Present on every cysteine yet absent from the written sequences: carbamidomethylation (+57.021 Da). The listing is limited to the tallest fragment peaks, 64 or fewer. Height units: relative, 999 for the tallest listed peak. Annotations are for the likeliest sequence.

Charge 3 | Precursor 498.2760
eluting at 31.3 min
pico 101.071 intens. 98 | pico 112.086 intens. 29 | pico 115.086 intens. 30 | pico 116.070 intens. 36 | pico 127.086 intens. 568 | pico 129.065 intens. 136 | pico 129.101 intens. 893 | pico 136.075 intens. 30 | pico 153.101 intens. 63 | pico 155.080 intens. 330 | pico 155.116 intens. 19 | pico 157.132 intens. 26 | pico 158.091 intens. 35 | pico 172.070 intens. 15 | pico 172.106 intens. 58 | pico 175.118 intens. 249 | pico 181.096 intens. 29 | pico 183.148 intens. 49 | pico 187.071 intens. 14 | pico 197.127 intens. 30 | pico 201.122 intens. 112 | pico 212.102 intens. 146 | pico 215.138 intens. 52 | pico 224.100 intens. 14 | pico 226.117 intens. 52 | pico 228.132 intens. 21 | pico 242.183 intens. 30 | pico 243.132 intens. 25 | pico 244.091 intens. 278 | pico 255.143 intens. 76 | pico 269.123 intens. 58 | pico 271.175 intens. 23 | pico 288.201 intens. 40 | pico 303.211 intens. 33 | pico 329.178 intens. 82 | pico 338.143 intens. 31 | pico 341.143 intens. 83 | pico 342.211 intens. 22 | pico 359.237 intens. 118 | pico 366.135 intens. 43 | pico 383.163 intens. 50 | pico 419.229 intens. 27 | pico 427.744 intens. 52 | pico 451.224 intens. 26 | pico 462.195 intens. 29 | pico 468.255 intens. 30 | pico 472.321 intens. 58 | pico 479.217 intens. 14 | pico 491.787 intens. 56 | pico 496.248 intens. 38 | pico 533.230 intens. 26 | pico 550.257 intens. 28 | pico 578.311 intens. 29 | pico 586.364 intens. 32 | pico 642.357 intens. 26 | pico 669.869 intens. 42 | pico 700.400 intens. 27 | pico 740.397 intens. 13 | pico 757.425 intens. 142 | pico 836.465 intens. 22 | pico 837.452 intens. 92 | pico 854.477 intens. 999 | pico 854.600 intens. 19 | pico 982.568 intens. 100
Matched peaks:
- y1, 175.118
- y2, 288.201
- y3, 359.237
- y4, 472.321
- y5, 586.364
- y6, 700.400
- y7, 757.425
- y8, 854.477
- y8^2, 427.744
- y9, 982.568
- y9^2, 491.787
- y13^2, 669.869
- b2, 155.080
- b3, 212.102
- y1-17, 158.091
- y2-17, 271.175
- y3-17, 342.211
- y7-17, 740.397
- y8-17, 837.452
- y8-17^2, 419.229
- a2, 127.086
- internal-GA-28, 101.071
- internal-GA, 129.065
- internal-GN, 172.070
- internal-AD, 187.071
- internal-PGA, 226.117
- internal-NL, 228.132
- internal-IK, 242.183
- internal-GAD, 244.091
- internal-PGN, 269.123
- internal-PGAD, 341.143
- internal-PGNN, 383.163
- internal-PGNNL, 496.248
- R-17 immonium, 112.086
Likeliest peptide: GPGADIKPGNNLALR (confidence 0.99)
Elemental formula: C64H109N21O20 | Theoretical neutral mass: 1491.8158 Da | Precursor mass error: -6.4 ppm | Intensity explained: 67% | Cleavages seen: 11 of 14 | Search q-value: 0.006 | Organism: Streptomyces coelicolor | Cleavage: one end was not made by the enzyme

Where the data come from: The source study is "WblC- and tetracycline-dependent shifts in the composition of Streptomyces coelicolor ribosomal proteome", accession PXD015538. Source species: Streptomyces coelicolor A3(2). Experimental condition: strain: A3(2); material: 70S ribosome fraction; genotype: wild type; treatment: untreated. The sample was digested using trypsin. Spectra were acquired by HCD fragmentation; the instrument was Q Exactive.